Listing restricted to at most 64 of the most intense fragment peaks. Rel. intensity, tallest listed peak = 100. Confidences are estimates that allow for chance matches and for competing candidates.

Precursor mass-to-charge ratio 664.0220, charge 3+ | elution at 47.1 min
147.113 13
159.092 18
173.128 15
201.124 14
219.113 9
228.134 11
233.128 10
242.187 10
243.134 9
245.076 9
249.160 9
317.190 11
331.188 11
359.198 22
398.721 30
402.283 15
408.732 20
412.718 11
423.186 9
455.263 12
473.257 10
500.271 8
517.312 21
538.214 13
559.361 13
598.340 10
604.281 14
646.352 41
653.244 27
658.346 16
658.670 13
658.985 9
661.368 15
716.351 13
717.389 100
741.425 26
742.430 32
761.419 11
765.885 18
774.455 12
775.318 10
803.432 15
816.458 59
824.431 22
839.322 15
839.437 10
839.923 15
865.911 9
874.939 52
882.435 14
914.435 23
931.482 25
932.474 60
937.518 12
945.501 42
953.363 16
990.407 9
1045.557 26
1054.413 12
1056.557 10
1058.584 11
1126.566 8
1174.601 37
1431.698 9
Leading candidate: KLAFVEDELEVAEDRVK [very high]
Precursor mass error: +1.2 ppm
Explained intensity: 56%
Bond coverage: 13 of 16
Protein match: Tropomyosin (PSYICH_LOCUS13360, A0A9P0GJV2)
Protein's organism: Psylliodes chrysocephalus
Observed mass: 1989.044 Da
Order taken from the database: A3-F4, E6-D7, R15-V16
Peak annotations: y1 = 147.113 | internal-AF = 219.113 | b2 = 242.187 | internal-EL = 243.134 | internal-ED = 245.076 | y6 2+ = 359.198 | y3 = 402.283 | y7 2+ = 408.732 | y8 2+ = 473.257 | y4 = 517.312 | b5 = 559.361 | y5 = 646.352 | p-NH3 3+ = 658.346 | y12 2+ = 716.351 | y6 = 717.389 | y13 2+ = 765.885 | b7 = 803.432 | y7 = 816.458 | y15 2+ = 874.939 | y16 2+ = 931.482 | b8 = 932.474 | y8 = 945.501 | b9 = 1045.557 | y9 = 1058.584 | b10 = 1174.601 | y12 = 1431.698

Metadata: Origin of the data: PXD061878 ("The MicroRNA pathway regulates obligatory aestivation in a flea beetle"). The biological material was derived from Psylliodes chrysocephalus. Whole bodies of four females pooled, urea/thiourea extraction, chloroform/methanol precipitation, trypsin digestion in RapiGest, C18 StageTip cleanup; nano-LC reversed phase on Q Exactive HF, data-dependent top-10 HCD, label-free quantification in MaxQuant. Experimental condition: material: whole body, adult females (pool of 4). Digestion was done with trypsin. MS2 fragmentation method: HCD.